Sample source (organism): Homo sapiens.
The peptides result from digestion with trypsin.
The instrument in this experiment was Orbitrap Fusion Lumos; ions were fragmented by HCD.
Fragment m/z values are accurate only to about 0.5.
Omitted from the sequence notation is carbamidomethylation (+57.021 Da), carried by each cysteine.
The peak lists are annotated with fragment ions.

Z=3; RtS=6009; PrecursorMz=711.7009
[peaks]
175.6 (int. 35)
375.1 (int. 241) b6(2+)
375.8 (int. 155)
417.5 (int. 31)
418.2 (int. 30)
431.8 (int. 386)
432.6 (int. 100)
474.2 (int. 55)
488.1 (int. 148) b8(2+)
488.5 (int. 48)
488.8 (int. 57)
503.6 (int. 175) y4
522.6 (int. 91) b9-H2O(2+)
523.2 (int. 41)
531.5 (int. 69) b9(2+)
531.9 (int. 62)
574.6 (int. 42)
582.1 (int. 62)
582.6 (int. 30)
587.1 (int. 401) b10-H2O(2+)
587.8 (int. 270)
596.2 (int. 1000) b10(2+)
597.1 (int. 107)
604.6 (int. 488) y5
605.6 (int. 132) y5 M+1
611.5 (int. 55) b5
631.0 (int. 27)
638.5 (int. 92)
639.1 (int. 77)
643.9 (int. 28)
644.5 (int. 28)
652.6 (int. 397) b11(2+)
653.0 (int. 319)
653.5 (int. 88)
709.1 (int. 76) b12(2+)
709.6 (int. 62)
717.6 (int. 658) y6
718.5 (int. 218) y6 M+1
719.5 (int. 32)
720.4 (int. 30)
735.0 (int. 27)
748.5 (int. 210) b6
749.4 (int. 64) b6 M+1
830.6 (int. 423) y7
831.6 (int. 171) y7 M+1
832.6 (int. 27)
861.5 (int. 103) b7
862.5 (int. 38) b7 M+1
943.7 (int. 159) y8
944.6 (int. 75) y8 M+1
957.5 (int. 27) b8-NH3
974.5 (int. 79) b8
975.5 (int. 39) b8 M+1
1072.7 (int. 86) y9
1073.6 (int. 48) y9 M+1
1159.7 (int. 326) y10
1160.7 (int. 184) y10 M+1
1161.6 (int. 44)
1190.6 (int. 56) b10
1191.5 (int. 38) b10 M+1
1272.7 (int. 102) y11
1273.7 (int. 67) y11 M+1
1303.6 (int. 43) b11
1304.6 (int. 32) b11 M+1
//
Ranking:
1. [Carbamyl]-CQHAAHIISELILTAQER [25%]
Neutral mass: 2132.081 Da